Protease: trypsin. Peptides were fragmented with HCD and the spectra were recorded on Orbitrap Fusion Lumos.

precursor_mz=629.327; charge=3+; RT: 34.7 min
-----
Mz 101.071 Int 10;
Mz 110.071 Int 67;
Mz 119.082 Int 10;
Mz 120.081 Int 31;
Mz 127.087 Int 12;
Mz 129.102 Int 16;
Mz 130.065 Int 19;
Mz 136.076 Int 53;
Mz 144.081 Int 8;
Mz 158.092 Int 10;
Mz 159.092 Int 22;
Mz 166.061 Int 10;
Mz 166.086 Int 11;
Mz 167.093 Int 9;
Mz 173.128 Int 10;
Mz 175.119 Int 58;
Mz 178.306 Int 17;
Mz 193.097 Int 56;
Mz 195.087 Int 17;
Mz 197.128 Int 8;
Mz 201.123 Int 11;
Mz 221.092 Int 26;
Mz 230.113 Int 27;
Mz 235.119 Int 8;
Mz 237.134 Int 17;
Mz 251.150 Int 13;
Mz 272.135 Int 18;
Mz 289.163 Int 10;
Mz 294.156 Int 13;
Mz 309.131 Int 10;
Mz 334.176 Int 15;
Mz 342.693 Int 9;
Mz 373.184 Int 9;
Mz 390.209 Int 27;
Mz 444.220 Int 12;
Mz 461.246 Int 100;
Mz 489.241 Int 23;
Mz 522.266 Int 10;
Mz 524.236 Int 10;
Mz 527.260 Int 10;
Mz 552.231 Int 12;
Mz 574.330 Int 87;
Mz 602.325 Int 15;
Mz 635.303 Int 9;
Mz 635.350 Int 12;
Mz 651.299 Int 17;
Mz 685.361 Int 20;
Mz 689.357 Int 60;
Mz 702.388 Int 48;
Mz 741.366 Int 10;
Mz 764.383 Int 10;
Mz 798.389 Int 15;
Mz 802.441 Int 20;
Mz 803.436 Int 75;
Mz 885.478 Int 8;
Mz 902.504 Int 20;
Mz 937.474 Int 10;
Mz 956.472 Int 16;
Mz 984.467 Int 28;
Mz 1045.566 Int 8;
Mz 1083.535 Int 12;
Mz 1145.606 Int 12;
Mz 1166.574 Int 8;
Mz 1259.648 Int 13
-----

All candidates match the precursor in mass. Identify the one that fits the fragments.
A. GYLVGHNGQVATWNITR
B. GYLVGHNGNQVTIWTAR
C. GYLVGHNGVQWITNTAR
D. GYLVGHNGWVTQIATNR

D = GYLVGHNGWVTQIATNR. b and y ions matched in the spectrum: 7 for A, 7 for B, 8 for C and 16 for D.

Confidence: near certain
Fragment ions: 101.071: immonium Q, 110.071: immonium H, 136.076: immonium Y, 158.092: y1-NH3+, 159.092: immonium W, 167.093: GH-CO internal, 173.128: VT-CO internal, 175.119: y1+, 193.097: a2+, 195.087: GH internal, 201.123: VT internal, 221.092: b2+, 230.113: TQ internal, 272.135: y2-NH3+, 289.163: y2+, 294.156: VGH internal, 309.131: GHN internal, 334.176: b3+, 342.693: y6-H2O++, 373.184: y3-NH3+, 390.209: y3+, 444.220: y4-NH3+, 461.246: y4+, 574.330: y5+, 685.361: y6-NH3+, 702.388: y6+, 741.366: b7+, 798.389: b8+, 803.436: y7+, 885.478: y8-NH3+, 902.504: y8+, 956.472: a9+, 984.467: b9+, 1083.535: b10+, 1145.606: y10+, 1166.574: b11-H2O+, 1259.648: y11+